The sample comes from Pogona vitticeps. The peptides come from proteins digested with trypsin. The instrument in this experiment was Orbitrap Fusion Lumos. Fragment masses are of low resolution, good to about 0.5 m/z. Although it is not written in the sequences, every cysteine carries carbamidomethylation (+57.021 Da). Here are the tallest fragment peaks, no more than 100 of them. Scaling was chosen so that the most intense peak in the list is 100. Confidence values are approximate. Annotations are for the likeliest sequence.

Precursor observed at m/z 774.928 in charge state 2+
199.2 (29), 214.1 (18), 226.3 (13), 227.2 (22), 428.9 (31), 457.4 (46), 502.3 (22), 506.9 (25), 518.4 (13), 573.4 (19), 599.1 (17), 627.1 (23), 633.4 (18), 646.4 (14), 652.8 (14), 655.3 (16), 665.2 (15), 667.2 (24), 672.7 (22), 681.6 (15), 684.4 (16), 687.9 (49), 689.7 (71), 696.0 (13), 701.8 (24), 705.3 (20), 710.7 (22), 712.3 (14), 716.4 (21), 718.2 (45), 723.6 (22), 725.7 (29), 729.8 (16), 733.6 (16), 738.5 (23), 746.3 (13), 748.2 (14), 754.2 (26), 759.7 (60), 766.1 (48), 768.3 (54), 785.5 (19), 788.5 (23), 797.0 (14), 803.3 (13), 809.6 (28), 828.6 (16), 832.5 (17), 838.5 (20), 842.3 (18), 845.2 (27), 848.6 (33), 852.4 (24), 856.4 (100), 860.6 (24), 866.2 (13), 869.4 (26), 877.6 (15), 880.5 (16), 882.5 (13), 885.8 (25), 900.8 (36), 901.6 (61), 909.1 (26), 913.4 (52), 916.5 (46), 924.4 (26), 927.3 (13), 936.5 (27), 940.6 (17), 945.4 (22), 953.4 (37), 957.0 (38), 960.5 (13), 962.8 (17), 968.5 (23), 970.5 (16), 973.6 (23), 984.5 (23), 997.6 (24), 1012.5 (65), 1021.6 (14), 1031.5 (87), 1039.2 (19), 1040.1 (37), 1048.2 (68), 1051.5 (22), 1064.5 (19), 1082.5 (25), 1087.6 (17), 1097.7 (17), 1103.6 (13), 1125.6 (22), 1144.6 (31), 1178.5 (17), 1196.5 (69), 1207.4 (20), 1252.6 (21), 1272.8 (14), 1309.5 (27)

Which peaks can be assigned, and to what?
788.5 y8+, 916.5 y9+, 1031.5 y10+, 1144.6 y11+, 518.4 b5+, 633.4 b6+, 860.6 b8+, 1103.6 b11+, 687.9 b14++, 689.7 y7+ or y13++, 766.1 precursor-H2O++

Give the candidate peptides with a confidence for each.
1. LGPHLDKVGGEALSR: 99%

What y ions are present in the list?
y8, y9, y10 and y11.

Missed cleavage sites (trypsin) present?
Yes, 1; the enzyme did not cut after K7.

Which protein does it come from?
Hemoglobin subunit alpha-D-like (LOC110089112, A0A6J0V5V6), residues 18 to 32.

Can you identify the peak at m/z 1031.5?
The peak at m/z 1031.5 comes from y10+, that is, the last 10 residues (DKVGGEALSR), charge 1+.